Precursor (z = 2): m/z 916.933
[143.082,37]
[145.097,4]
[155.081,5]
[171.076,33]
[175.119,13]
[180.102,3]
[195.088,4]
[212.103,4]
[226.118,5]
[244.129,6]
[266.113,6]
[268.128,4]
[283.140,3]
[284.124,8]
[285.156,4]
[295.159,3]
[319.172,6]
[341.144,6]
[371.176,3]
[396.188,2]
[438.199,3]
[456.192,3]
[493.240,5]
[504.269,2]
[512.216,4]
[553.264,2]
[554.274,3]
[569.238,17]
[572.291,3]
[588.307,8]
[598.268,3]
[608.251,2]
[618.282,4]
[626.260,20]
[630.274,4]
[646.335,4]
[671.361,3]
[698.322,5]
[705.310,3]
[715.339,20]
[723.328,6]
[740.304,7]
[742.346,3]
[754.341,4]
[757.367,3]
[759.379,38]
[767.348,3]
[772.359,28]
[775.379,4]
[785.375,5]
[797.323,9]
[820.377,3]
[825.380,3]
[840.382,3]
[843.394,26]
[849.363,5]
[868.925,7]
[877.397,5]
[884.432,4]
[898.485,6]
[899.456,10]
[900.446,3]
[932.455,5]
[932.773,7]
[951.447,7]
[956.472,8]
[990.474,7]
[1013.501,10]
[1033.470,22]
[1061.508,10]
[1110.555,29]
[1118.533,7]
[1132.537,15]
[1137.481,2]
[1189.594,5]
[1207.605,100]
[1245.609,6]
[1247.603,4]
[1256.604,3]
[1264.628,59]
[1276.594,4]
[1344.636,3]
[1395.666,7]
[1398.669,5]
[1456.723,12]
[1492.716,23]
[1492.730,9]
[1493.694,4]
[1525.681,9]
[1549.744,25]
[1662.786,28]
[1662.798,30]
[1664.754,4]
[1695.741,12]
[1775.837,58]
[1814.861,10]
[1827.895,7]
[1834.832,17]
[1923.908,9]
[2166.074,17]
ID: GP(+15.99)P(+15.99)GPMGPPGLAGPP(+15.99)GESGR - 75%
Measured neutral mass: 1831.851 Da
Ions assigned:
143.082,a2
155.081,int GP
171.076,b2
175.119,y1
226.118,int AGP
266.113,b3-H2O
268.128,int P(+15.99)GP
284.124,b3
319.172,y3
341.144,b4
438.199,b5
456.192,int P(+15.99)GPMG
512.216,int P(+15.99)P(+15.99)GPM
569.238,b6
598.268,a7
608.251,b7-H2O
618.282,y6
626.260,b7
705.310,b8-H2O
715.339,y7
754.341,y8-H2O
772.359,y8
775.379,y17^2
825.380,y9-H2O
843.394,y9
956.472,y10
990.474,b11
1013.501,y11
1061.508,b12
1110.555,y12
1118.533,b13
1189.594,y13-H2O
1207.605,y13
1247.603,y14-NH3
1264.628,y14
1395.666,y15
1492.716,y16
1549.744,y17
1662.786,y18
1775.837,y19

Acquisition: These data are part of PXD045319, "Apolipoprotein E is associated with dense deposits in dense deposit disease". The material is from Homo sapiens. FFPE kidney sections; glomeruli laser-microdissected, heat-extracted in Tris/zwittergent, reduced (TCEP), alkylated, trypsin/LysC digested; nanoLC C18 80-min gradient, DDA on Orbitrap Exploris 480 or Q Exactive HF. Recorded for this sample: material: laser-microdissected glomeruli (FFPE kidney biopsy); clinical group: dense deposit disease. The digestion used trypsin.